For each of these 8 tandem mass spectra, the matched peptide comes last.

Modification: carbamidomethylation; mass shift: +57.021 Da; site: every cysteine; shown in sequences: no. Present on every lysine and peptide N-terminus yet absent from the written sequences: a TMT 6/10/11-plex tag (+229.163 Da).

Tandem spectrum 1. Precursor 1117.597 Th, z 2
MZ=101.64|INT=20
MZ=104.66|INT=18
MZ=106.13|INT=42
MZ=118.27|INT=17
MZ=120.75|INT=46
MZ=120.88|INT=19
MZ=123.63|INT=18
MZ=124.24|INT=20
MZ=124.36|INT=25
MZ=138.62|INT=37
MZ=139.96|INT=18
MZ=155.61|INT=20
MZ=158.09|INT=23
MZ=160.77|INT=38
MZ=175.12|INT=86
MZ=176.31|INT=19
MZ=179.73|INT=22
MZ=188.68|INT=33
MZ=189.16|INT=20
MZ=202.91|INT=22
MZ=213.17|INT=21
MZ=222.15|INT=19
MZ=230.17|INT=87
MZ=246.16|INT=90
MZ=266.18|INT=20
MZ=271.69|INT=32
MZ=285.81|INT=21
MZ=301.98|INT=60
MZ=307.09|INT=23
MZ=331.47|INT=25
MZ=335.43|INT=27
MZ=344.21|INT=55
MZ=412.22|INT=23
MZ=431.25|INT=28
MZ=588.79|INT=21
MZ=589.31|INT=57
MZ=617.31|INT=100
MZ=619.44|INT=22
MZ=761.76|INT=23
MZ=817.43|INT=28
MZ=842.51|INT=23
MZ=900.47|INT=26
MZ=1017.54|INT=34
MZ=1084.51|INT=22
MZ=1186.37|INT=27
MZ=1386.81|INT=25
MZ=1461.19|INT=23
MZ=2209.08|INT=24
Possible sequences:
1) NSGEISTVVATASALASAEAR (confidence 90%)
Interpreted peaks:
158.09  y1-NH3
175.12  y1
230.17  tag ion
246.16  y2
344.21  b1
431.25  b2
589.31  a4
617.31  b4
817.43  b6
900.47  b7-H2O
1017.54  b8

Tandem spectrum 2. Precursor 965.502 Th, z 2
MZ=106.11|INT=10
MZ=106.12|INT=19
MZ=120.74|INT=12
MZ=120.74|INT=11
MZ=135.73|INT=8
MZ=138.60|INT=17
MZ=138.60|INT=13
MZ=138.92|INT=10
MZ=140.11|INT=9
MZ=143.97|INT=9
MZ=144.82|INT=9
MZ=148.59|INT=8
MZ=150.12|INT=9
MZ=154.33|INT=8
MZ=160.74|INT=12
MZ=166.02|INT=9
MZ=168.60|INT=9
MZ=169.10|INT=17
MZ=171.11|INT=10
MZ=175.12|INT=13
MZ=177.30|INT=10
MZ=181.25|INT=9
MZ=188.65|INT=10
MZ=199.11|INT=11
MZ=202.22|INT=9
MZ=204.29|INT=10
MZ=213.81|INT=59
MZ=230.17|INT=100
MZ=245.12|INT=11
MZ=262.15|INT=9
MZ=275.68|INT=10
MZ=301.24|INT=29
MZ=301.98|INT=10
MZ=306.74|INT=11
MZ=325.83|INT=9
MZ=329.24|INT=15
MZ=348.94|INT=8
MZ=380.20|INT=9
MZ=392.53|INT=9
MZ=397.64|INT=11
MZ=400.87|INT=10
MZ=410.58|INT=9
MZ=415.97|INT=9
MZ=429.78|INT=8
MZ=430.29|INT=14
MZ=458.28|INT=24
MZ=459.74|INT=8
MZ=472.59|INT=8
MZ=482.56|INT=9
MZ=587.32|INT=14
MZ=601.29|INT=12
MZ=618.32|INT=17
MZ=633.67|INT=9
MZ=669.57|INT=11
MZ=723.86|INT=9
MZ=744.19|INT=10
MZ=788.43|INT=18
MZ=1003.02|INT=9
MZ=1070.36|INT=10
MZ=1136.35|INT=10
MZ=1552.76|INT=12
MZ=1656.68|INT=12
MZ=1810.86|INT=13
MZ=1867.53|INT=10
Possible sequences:
1) VEEPTLEDGLPATSSR (confidence 90%)
Interpreted peaks:
175.12  y1
230.17  tag ion
245.12  y2-NH3
262.15  y2
301.24  a1
329.24  b1
430.29  a2
458.28  b2
587.32  b3
601.29  y6-NH3
618.32  y6
788.43  y8

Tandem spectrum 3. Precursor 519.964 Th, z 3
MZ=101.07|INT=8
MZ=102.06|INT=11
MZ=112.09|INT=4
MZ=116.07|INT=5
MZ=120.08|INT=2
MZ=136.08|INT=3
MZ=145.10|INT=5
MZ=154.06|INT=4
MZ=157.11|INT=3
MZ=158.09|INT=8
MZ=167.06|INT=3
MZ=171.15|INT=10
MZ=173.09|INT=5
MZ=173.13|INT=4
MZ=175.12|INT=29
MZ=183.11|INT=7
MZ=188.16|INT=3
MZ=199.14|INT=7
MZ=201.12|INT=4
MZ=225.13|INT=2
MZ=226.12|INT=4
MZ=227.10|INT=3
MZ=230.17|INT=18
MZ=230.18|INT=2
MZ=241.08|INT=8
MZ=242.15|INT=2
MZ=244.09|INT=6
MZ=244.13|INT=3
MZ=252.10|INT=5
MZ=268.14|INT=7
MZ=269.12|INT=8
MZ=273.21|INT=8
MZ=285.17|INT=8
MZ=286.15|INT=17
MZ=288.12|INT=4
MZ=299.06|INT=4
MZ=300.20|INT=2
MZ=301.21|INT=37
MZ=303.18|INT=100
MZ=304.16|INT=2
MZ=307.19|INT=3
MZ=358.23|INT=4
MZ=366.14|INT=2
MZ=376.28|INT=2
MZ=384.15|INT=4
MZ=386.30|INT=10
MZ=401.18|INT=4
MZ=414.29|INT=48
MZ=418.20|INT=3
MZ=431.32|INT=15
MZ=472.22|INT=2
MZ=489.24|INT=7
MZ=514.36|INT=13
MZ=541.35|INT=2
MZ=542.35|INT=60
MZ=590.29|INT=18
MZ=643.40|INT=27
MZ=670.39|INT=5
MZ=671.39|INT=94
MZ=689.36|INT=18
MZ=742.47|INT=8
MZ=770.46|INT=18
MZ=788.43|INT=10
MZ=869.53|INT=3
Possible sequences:
1) ALQEVVVTADQR (confidence 99%)
Interpreted peaks:
101.07  imm Q
102.06  imm E
112.09  imm R-NH3
145.10  internal-TA-CO
157.11  y1-H2O
158.09  y1-NH3
171.15  internal-VV-CO
173.09  internal-TA
173.13  internal-VT-CO
175.12  y1
183.11  internal-VT-H2O
199.14  internal-VV
201.12  internal-VT
230.17  tag ion
242.15  internal-LQ
244.09  internal-DQ
273.21  a1
285.17  y2-H2O
286.15  y2-NH3
288.12  internal-TAD
301.21  b1
303.18  y2
386.30  a2
401.18  y3-NH3
414.29  b2
418.20  y3
472.22  y4-NH3
489.24  y4
514.36  a3
542.35  b3
590.29  y5
643.40  a4
671.39  b4
689.36  y6
742.47  a5
770.46  b5
788.43  y7
869.53  b6

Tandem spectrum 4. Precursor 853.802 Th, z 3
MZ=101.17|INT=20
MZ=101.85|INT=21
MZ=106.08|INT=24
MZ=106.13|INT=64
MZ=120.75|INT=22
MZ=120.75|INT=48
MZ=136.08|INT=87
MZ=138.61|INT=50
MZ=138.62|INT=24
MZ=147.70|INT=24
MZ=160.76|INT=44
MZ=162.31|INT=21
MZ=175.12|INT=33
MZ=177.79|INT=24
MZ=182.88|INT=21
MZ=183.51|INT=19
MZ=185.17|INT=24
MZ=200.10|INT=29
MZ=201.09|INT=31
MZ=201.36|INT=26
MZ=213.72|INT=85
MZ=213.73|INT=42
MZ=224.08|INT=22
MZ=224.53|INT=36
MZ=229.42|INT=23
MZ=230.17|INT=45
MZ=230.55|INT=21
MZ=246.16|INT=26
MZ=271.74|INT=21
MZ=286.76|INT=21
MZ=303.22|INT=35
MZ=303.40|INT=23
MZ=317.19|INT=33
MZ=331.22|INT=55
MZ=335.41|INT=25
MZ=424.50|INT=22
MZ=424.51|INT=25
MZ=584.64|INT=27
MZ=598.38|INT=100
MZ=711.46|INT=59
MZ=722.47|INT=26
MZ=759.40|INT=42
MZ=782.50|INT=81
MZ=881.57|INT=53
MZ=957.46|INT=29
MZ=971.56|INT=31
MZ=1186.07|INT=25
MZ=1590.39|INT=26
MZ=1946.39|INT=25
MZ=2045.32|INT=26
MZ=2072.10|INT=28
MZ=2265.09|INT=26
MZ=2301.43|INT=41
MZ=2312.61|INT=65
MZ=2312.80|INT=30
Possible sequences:
1) TPIGLAVYTEQADVLAELEAAR (confidence 90%)
Interpreted peaks:
136.08  imm Y
175.12  y1
230.17  tag ion
246.16  y2
303.22  a1
317.19  y3
331.22  b1
598.38  b4
711.46  b5
759.40  y7
782.50  b6
881.57  b7
971.56  y9

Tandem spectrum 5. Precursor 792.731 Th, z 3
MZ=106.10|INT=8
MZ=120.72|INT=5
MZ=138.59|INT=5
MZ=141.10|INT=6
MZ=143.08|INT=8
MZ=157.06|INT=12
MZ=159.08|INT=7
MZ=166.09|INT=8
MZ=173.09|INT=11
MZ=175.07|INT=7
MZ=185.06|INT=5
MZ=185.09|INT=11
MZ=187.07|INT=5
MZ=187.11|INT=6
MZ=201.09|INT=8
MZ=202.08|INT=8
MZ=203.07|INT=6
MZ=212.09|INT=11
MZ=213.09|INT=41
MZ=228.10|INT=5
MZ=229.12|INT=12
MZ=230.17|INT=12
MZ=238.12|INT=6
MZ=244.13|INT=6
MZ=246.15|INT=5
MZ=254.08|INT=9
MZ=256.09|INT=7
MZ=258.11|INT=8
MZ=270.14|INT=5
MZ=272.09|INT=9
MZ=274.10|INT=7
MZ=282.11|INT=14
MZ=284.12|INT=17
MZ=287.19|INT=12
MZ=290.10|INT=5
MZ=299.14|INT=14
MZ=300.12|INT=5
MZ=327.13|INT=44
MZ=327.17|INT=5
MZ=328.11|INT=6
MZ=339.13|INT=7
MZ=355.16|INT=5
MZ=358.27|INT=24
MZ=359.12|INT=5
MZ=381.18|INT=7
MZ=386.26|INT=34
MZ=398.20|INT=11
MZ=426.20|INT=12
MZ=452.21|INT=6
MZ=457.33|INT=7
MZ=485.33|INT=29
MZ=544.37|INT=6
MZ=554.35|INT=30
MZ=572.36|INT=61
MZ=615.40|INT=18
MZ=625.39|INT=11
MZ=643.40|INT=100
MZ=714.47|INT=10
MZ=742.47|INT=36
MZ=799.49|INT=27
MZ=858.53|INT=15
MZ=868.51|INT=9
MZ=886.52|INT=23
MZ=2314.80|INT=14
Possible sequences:
1) GVVSAVGSPDNVAETAADSSSNL (confidence 90%)
Interpreted peaks:
143.08  internal-AA
157.06  internal-SS-H2O
159.08  internal-SA
173.09  internal-TA
175.07  internal-SS
185.06  internal-DS-H2O
185.09  internal-SP
187.07  internal-AD
187.11  internal-VS
201.09  internal-AE
202.08  internal-SN
203.07  internal-DS
213.09  internal-PD
229.12  y2-NH3
230.17  tag ion
244.13  internal-VGS
246.15  y2
256.09  internal-ADS-H2O
258.11  internal-AAD
272.09  internal-DSS-H2O
274.10  internal-ADS
282.11  internal-SPD-H2O
287.19  b1
290.10  internal-DSS
300.12  internal-SPD
327.13  internal-PDN
358.27  a2
386.26  b2
426.20  internal-PDNV
457.33  a3
485.33  b3
544.37  a4
554.35  b4-H2O
572.36  b4
615.40  a5
625.39  b5-H2O
643.40  b5
714.47  a6
742.47  b6
799.49  b7
858.53  a8
868.51  b8-H2O
886.52  b8

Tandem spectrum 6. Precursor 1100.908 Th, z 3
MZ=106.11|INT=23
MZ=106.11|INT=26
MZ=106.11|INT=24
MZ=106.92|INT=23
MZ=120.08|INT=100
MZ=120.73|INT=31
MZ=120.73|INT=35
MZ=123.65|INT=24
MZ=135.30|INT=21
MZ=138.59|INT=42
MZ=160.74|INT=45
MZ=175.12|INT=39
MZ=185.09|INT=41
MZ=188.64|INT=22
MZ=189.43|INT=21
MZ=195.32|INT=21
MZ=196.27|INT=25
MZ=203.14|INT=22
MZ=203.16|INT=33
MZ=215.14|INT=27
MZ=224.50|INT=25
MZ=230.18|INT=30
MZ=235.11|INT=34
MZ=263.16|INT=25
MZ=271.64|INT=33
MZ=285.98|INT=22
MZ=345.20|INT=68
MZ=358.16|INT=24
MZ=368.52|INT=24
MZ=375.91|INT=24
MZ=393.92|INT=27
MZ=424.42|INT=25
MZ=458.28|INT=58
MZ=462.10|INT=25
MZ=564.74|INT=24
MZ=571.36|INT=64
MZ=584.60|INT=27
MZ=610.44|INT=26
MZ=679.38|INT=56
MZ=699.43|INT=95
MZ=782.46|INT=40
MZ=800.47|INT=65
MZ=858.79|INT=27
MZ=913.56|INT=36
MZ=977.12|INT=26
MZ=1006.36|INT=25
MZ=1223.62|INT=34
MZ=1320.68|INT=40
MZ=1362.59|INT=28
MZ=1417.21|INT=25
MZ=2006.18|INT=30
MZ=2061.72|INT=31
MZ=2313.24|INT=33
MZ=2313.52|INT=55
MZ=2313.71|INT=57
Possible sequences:
1) DILQTLTELDFESFVPSLTQDLEVYR (confidence 90%)
Interpreted peaks:
120.08  imm F
175.12  y1
345.20  b1
358.16  internal-ELD
458.28  b2
571.36  b3
679.38  y5
699.43  b4
782.46  b5-H2O
800.47  b5
913.56  b6
1223.62  y10
1320.68  y11

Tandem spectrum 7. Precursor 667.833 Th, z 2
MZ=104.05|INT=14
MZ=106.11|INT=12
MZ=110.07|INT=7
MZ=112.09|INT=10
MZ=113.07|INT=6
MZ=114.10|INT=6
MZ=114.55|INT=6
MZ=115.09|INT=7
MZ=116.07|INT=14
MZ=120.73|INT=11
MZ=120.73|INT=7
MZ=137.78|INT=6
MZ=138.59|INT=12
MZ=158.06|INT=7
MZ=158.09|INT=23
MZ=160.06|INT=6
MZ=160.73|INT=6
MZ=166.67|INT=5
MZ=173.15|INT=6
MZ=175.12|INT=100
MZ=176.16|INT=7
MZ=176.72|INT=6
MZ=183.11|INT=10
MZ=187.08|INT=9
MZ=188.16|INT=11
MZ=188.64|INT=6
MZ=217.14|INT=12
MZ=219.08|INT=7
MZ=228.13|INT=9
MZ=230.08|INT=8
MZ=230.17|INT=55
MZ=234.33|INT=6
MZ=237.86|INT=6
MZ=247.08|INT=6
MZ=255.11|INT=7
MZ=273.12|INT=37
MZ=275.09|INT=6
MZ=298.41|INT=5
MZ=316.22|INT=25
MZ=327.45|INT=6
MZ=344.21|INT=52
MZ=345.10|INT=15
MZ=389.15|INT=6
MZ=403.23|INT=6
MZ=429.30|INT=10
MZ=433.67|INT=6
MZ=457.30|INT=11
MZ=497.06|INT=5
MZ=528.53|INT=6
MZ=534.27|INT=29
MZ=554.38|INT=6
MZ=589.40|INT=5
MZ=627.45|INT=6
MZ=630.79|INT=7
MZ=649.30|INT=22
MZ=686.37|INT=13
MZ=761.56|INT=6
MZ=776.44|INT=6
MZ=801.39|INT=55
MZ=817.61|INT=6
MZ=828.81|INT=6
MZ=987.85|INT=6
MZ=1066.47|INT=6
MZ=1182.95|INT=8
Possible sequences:
1) NINDDMLDR (confidence 99%)
Interpreted peaks:
104.05  imm M
112.09  imm R-NH3
158.09  y1-NH3
175.12  y1
219.08  internal-DM-CO
228.13  internal-IN
230.08  internal-ND
230.17  tag ion
247.08  internal-DM
273.12  y2-NH3
316.22  a1
344.21  b1
345.10  internal-NDD
403.23  y3
429.30  a2
457.30  b2
534.27  y4
649.30  y5
686.37  b4
801.39  b5

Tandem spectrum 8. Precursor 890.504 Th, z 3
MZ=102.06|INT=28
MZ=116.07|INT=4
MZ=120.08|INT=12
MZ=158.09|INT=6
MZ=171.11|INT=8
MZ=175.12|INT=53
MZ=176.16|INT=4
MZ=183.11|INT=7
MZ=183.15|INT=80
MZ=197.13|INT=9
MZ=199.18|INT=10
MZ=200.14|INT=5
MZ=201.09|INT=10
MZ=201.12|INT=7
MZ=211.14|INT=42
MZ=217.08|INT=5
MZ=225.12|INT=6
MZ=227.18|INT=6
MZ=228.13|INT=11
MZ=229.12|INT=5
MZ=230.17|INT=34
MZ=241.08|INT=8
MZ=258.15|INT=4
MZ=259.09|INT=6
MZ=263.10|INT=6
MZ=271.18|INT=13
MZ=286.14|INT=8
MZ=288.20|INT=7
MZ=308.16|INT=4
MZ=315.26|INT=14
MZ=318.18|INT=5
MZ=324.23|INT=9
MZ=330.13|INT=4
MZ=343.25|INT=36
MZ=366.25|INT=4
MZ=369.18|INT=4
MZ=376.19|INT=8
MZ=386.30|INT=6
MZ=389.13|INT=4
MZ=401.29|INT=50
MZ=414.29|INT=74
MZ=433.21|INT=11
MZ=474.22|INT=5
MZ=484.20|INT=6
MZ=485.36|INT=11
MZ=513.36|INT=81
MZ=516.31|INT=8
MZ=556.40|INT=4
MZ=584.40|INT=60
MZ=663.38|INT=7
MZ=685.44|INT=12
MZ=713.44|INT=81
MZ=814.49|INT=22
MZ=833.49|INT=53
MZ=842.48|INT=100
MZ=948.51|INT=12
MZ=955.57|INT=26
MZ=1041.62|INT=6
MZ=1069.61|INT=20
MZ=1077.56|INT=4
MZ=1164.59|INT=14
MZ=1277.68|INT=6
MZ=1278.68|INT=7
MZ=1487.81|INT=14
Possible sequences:
1) LAVAEELNIPILSEDGLFDLIR (confidence 99%)
Interpreted peaks:
102.06  imm E
120.08  imm F
158.09  y1-NH3
171.11  internal-AV
175.12  y1
183.11  internal-LS-H2O
183.15  internal-IP-CO
199.18  internal-IL-CO
200.14  internal-LN-CO
201.09  internal-AE
201.12  internal-LS
211.14  internal-IP
217.08  internal-SE
227.18  internal-IL
228.13  internal-LN
229.12  internal-DL
230.17  tag ion
241.08  internal-EE-H2O
259.09  internal-EE
263.10  internal-FD
271.18  y2-NH3
286.14  internal-DGL
288.20  y2
315.26  a1
318.18  internal-GLF
324.23  internal-IPI
330.13  internal-AEE
343.25  b1
376.19  internal-LFD
386.30  a2
389.13  internal-SEDG
401.29  y3
414.29  b2
433.21  internal-DGLF
485.36  a3
513.36  b3
516.31  y4
556.40  a4
584.40  b4
663.38  y5
685.44  a5
713.44  b5
814.49  a6
833.49  y7
842.48  b6
948.51  y8
955.57  b7
1041.62  a8
1069.61  b8
1077.56  y9
1164.59  y10
1277.68  y11
1278.68  y11 13C
1487.81  y13

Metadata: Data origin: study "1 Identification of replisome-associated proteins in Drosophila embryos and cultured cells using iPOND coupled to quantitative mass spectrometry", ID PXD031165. The analysed material came from Drosophila melanogaster. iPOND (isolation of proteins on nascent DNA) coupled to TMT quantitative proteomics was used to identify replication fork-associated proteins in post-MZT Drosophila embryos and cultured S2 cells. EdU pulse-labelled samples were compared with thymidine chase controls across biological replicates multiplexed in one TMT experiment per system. Conditions of this sample: material: whole embryos; time: 3-5 h after egg laying (post-MZT); extract: iPOND streptavidin pull-down of EdU-labelled nascent chromatin; multiplexed conditions: EdU pulse and thymidine chase replicates. Proteins were cut into peptides with trypsin. The peptide ions were fragmented by HCD.